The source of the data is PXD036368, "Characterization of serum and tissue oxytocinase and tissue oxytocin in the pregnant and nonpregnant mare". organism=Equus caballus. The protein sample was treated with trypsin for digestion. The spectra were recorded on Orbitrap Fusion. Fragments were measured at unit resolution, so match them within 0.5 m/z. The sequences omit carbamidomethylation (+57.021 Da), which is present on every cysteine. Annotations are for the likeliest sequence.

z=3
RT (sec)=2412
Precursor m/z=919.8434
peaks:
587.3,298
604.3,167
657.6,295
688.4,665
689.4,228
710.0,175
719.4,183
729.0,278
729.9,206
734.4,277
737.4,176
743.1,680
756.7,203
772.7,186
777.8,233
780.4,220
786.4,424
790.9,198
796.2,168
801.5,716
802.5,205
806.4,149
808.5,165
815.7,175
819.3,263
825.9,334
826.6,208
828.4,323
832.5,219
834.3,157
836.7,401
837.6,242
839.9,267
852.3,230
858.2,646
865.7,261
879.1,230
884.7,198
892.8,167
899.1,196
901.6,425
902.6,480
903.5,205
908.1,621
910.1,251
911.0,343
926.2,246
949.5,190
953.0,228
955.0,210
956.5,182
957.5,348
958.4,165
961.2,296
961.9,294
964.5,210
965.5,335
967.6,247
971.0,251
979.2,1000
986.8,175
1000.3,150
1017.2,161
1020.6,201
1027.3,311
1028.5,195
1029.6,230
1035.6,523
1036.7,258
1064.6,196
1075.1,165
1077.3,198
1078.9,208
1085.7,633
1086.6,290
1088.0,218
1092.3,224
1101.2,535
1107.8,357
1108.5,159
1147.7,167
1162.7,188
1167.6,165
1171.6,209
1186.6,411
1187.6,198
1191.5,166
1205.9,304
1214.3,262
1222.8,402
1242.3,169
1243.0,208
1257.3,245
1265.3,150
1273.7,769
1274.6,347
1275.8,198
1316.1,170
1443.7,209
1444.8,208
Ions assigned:
587.3 y7
688.4 y8 +T
801.5 y9 +I
1085.7 y12 +GNL
1186.6 y13 +T
1273.7 y14 +S
1443.7 y16 +GI
796.2 y17^2+ +F
965.5 y20^2+ +EPL
1029.6 y21^2+ +K
1107.8 y22^2+ +R
957.5 b8
1167.6 b10 +PL
743.1 b13^2+ +FGI
786.4 b14^2+ +S
865.7 b16^2+ +TG
979.2 b18^2+ +NL
1035.6 b19^2+ +I
1242.3 b24^2+
689.4 y8 isotope
802.5 y9 isotope
958.4 b8 isotope
1086.6 y12 isotope
1187.6 y13 isotope
1274.6 y14 isotope
1444.8 y16 isotope
Candidate peptides: {"VLESDRKEPLFGISTGNLITGLAAGAK": "very high"}
Mods: none
Mass error: +0.4 ppm
Bonds covered: 14 of 26
Source protein: Carbamoyl-phosphate synthase [ammonia], mitochondrial (CPS1, A0A5F5PLR6)
Neutral mass: 2756.508 Da
Residues the ladder does not order: V1-D5, P9-L10, G12-I13, N17-L18, G21-A24, G25-K27